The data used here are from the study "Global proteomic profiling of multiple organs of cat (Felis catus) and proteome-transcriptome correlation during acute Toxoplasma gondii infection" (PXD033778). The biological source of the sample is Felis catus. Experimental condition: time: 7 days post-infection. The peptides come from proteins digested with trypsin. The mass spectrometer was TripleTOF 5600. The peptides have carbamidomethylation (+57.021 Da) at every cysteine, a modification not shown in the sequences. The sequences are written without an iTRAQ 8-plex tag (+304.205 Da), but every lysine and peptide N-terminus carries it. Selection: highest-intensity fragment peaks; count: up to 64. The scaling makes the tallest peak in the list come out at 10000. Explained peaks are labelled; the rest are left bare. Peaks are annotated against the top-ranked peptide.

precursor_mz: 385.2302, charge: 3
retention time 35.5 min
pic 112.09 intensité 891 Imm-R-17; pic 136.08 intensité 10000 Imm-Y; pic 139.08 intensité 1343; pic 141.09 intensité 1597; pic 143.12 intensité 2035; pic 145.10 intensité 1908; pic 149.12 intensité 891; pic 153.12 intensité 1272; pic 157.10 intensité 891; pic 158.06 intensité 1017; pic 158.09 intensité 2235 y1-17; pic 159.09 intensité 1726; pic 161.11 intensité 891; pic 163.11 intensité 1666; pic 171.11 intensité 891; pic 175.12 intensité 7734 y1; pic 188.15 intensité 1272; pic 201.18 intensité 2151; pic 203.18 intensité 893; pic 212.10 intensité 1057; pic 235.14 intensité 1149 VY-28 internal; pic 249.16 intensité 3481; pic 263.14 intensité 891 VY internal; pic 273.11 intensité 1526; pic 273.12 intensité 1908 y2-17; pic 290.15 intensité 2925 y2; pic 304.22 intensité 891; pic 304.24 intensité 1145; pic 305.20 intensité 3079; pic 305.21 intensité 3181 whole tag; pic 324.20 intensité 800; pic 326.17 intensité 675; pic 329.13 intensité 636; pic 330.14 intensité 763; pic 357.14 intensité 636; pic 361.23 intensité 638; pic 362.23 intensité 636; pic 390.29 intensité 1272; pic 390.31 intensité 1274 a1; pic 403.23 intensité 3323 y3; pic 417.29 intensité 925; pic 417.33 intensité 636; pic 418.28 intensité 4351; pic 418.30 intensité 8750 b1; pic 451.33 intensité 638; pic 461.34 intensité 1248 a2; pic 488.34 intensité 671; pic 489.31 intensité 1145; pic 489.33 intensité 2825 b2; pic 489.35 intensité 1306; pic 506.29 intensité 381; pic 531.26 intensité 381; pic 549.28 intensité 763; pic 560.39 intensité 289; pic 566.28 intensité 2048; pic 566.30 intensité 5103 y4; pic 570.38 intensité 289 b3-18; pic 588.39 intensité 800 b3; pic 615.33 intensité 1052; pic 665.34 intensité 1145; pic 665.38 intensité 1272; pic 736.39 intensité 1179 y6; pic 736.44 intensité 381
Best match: LAVYIDR (confidence 0.99)
Modifications: only the fixed ones; Mass error: -10.5 ppm; Order taken from the database: none